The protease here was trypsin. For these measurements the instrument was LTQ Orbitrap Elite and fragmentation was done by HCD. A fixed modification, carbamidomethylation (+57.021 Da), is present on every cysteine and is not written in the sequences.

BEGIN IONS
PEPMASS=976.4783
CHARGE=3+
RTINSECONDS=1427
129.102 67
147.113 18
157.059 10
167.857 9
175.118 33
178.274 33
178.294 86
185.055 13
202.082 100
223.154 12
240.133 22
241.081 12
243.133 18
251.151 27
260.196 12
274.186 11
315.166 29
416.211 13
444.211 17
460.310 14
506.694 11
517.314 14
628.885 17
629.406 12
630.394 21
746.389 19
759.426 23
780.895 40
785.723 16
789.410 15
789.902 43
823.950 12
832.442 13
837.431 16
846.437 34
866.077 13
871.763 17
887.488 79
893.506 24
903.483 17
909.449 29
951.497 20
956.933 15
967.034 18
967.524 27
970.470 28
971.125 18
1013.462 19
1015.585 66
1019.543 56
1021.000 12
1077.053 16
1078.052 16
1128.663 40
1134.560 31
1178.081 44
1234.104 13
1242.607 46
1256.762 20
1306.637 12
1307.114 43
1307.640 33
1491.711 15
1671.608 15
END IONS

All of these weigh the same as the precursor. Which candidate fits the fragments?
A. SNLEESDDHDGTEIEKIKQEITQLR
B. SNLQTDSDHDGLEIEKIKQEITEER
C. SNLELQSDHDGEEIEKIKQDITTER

Candidate A.

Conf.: confident
Peak assignments:
175.118	y1
185.055	b2-NH3
202.082	b2
243.133	int LE
315.166	b3
416.211	a4
444.211	b4
517.314	y4
628.885	y10^2
630.394	y5
759.426	y6
887.488	y7
893.506	y15^2
909.449	y23^3
956.933	b17^2
970.470	parent-H2O^3
1015.585	y8
1019.543	y17^2
1077.053	y18^2
1128.663	y9
1134.560	y19^2
1178.081	y20^2
1234.104	y21-NH3^2
1242.607	y21^2
1256.762	y10
1307.114	y22^2